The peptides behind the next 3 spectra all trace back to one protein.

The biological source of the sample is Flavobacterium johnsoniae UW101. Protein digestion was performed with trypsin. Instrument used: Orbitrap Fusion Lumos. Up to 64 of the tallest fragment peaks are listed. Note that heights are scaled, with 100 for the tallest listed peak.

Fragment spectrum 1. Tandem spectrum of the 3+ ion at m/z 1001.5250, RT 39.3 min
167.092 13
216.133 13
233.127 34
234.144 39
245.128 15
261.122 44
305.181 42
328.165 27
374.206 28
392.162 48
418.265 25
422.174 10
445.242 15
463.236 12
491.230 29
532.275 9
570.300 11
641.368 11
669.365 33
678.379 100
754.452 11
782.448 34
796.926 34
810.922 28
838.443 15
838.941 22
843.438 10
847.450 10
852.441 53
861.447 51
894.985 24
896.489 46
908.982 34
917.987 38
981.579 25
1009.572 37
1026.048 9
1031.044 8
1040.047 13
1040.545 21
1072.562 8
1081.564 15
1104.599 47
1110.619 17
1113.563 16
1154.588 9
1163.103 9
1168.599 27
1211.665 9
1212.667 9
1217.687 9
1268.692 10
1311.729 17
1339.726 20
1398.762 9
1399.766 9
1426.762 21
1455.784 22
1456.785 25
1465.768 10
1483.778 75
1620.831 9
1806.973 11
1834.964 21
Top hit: ERNGLVINITTGASGHTLPFM[+15.9949]VPYIASK
Conf.: 95%
Fragment assignments:
ion	m/z
y6	678.379
b15	1483.778
b17-H2O^2	852.441
b17^2	861.447
int(PFM[+15.9949])	392.162
y10-CH4SO	1104.599
b8	896.489
int(PY)	261.122
y3	305.181
y2	234.144
b18^2	917.987
b9	1009.572
b7	782.448
int(PY-CO)	233.127
b18-H2O^2	908.982
b6	669.365
int(PFM[+15.9949]V)	491.230
b16^2	810.922
int(PYI)	374.206
y10	1168.599
y4	418.265
a9	981.579
a15+i	1456.785
a15	1455.784
b14	1426.762
b18	1834.964
b20^2+i	1040.545
b13	1339.726
b10	1110.619
a13	1311.729
b21^2	1113.563
int(PYIA)	445.242
int(PF)	245.128
y2-H2O	216.133
b20^2	1040.047
a18	1806.973
a7	754.452
b5	570.300
a6	641.368
b15-H2O	1465.768
b12	1268.692
b11+i	1212.667
b16	1620.831
b11	1211.665
b22-NH3^2	1154.588
y11-CH4SO	1217.687
int(PYIAS)	532.275
a14+i	1399.766
b22^2	1163.103
a14	1398.762
b20-H2O^2	1031.044

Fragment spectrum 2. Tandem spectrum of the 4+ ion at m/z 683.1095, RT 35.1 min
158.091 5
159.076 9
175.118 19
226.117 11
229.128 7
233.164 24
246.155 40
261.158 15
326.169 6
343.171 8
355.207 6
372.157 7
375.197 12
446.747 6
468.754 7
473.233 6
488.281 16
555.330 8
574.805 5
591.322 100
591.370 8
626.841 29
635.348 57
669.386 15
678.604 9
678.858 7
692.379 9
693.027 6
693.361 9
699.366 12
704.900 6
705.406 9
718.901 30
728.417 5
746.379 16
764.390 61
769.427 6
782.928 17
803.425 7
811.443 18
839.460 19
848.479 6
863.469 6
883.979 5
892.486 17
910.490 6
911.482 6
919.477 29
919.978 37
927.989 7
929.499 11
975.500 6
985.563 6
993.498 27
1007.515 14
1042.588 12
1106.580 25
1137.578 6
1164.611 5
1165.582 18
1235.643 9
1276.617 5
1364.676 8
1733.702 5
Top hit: GERPLRFPLDAIAQGTDKEFIEAR
Conf.: 99%
Fragment assignments:
ion	m/z
b10^2	591.322
y6	764.390
y5	635.348
y2	246.155
b17^2+i	919.978
b13^2	718.901
b17^2	919.477
b11^2	626.841
int(FI-CO)	233.164
y1	175.118
y10	1165.582
b15^2	811.443
b14^2	782.928
y7	892.486
y6-H2O	746.379
y4	488.281
int(FI)	261.158
y8	1007.515
y3	375.197
b6-NH3	692.379
b11-NH3	1235.643
precursor-H2O^4	678.604
a2	159.076
b3	343.171
y12	1364.676
precursor-NH3^4	678.858
b8-NH3^2	468.754
y2-NH3	229.128
y7^2	446.747
int(PLD)	326.169
b6^2	355.207
b10-NH3	1164.611
y11-NH3	1276.617
y1-NH3	158.091

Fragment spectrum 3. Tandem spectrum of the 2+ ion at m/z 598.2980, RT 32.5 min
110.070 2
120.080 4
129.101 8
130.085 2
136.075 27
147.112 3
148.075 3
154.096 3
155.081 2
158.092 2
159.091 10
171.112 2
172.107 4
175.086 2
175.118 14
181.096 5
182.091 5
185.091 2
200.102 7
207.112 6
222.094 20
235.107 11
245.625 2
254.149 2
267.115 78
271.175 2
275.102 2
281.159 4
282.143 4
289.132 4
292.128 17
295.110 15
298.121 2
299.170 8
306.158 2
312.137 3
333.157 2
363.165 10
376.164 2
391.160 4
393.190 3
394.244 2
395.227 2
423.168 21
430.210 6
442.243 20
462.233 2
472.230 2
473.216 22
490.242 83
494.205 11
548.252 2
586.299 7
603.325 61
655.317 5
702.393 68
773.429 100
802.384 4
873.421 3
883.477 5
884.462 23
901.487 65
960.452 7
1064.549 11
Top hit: MYQAVLPSMR
Conf.: 99%
Fragment assignments:
ion	m/z
y7	773.429
y4	490.242
a2	267.115
y6	702.393
y8	901.487
y5	603.325
Y immonium	136.075
y8-NH3	884.462
y4-NH3	473.216
b3	423.168
y8-H2O^2	442.243
int(YQ)	292.128
b2	295.110
y1	175.118
y9	1064.549
b4	494.205
int(YQA)	363.165
int(QAV)	299.170
int(QA)	200.102
y5-NH3	586.299
y8-H2O	883.477
int(QA-CO)	172.107
y2-NH3	289.132
y3	393.190
b8-NH3	873.421
y3-NH3	376.164
y4-H2O	472.230
y2	306.158
int(AV)	171.112
int(YQAV)	462.233
y1-NH3	158.092
int(PS)	185.091

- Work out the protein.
  Short-chain dehydrogenase/reductase SDR (Fjoh_3192, A5FF05).

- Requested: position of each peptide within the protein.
  MYQAVLPSMR (117-126), ERNGLVINITTGASGHTLPFMVPYIASK (128-155), GERPLRFPLDAIAQGTDKEFIEAR (249-272).

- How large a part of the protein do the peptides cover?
  The peptides include 62 of the 285 residues of the protein (22%).